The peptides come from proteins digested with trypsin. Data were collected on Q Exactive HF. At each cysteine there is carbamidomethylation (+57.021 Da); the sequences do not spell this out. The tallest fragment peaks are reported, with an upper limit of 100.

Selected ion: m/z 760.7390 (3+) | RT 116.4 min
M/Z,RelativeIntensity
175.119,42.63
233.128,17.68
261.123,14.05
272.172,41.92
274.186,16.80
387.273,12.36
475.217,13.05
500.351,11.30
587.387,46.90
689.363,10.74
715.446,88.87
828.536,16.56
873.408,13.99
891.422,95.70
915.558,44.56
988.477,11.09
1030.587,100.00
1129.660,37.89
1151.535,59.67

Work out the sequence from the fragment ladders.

Since the precursor at m/z 760.7390 has charge 3+, its neutral mass is 2279.195 Da.

Beginning at water plus a proton (19.018), read the y ions from the C-terminus:
y1 175.119: +156.101 = R
y2 274.186: +99.067 = V
y3 387.273: +113.087 = L/I
y4 500.351: +113.078 = L/I
y5 587.387: +87.036 = S
y6 715.446: +128.059 = Q
y7 828.536: +113.090 = L/I
y8 915.558: +87.022 = S
y9 1030.587: +115.029 = D
y10 1129.660: +99.073 = V
Taking the last y ion from MH+ leaves 1150.54 = a gap of unknown composition

b series | from N-terminus | start H+ (1.007):
b(n) 689.363: +688.356 = a gap of unknown composition
b(n) 891.422: +202.059 = a mass that would fit A + M, or D + S
b(n) 988.477: +97.055 = P
b(n) 1151.535: +163.058 = Y

These singly charged ions give only part of the sequence: <688.356><202.059>PYVDSLQSLLVR. Leu and Ile weigh the same, so both are written L.

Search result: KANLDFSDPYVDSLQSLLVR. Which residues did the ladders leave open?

Gap 688.356 -> KANLDF (688.354)
Gap 202.059 -> SD (202.059)
Peptide mass: 2279.180 Da (calculated).

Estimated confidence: 90%
Peak labels: 175.119: y1, 233.128: int PY-CO, 261.123: int PY, 274.186: y2, 387.273: y3, 475.217: int DPYV, 500.351: y4, 587.387: y5, 689.363: b6, 715.446: y6, 828.536: y7, 873.408: b8-H2O, 891.422: b8, 915.558: y8, 988.477: b9, 1030.587: y9, 1129.660: y10, 1151.535: b10